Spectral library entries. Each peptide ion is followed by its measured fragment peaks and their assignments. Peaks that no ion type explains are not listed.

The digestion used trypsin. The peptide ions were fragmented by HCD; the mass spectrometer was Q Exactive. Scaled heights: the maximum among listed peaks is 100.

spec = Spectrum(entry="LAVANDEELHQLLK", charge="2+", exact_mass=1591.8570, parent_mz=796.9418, masses=np.array([110.072, 129.103, 130.087, 143.119, 147.114, 157.135, 171.114, 185.130, 242.151, 245.078, 260.198, 284.199, 285.157, 327.241, 355.236, 373.283, 374.121, 400.186, 452.255, 484.315, 492.296, 501.343, 567.281, 584.309, 610.808, 619.828, 638.402, 646.832, 655.345, 696.366, 704.880, 731.884, 740.398, 751.488, 787.930, 788.429, 842.401, 880.531, 1009.573, 1064.539, 1092.539, 1124.601, 1220.603, 1221.612, 1238.645, 1292.667, 1309.682, 1316.648, 1333.689, 1408.749, 1446.764]), heights=np.array([6.9, 29.5, 16.7, 8.7, 42.2, 23.3, 15.2, 100.0, 10.7, 4.6, 24.9, 58.3, 6.4, 9.1, 15.3, 12.1, 4.8, 5.6, 4.2, 5.9, 6.2, 24.2, 4.6, 4.5, 5.2, 19.3, 33.9, 8.3, 63.2, 5.4, 68.4, 5.4, 13.7, 18.4, 13.3, 27.4, 4.7, 27.5, 34.9, 6.5, 21.1, 35.4, 9.0, 13.0, 72.6, 6.9, 67.8, 4.0, 15.5, 21.3, 9.2]), assignment=["imm(H)", "y1-H2O", "y1-NH3", "internal-AV-CO", "y1", "a2", "internal-AV", "b2", "internal-QL", "internal-DE", "y2", "b3", "internal-VAN", "a4", "b4", "y3", "internal-DEE", "internal-VAND", "b5-NH3", "y4-NH3", "internal-LHQL", "y4", "b6-NH3", "b6", "b11²⁺", "y10²⁺", "y5", "y11-NH3²⁺", "y11²⁺", "y12-NH3²⁺", "y12²⁺", "y13-NH3²⁺", "y13²⁺", "y6", "prec-H2O²⁺", "prec-NH3²⁺", "b8", "y7", "y8", "a10", "b10", "y9", "b11", "y10-NH3", "y10", "y11-NH3", "y11", "b12-NH3", "b12", "y12", "b13"])
Estimated probability: 99%